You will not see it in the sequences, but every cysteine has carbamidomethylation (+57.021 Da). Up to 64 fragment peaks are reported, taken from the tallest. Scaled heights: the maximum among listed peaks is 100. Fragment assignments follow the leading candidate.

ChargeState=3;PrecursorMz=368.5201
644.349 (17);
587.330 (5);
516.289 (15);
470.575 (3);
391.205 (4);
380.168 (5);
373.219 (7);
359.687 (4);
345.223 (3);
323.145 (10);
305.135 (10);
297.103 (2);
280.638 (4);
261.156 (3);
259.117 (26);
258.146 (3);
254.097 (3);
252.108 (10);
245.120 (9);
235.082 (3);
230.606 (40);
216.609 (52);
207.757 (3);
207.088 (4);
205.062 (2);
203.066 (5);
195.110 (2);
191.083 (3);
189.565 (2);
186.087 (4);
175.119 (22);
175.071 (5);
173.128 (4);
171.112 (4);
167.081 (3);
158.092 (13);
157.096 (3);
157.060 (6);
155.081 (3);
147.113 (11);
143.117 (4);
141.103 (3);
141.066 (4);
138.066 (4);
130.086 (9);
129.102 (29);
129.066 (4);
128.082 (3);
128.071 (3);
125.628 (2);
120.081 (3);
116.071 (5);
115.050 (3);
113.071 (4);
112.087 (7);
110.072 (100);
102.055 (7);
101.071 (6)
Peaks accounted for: 101.071 = int. GA-CO, 110.072 = H immonium, 112.087 = R-NH3 immonium, 129.066 = int. GA, 143.117 = int. GL-CO, 158.092 = y1-NH3, 171.112 = int. GL, 175.119 = y1, 186.087 = int. NA, 230.606 = b4++, 235.082 = b2-NH3, 252.108 = b2, 259.117 = b5++, 305.135 = b3-H2O, 323.145 = b3, 345.223 = y3, 380.168 = b8++, 391.205 = y8++, 516.289 = y5, 587.330 = y6, 644.349 = y7
Matches:
1) HNAHGAGNGLR, probability 99%
Modifications: none; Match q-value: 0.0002; From protein: Protein phosphatase 1B (PPM1B, O75688); Residues: 13-23; Observed mass: 1102.538 Da

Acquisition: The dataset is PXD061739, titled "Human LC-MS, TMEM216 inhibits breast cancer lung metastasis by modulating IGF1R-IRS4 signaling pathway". The biological source of the sample is Homo sapiens. Proteolytic enzyme: trypsin. Recorded with HCD fragmentation (instrument: Q Exactive).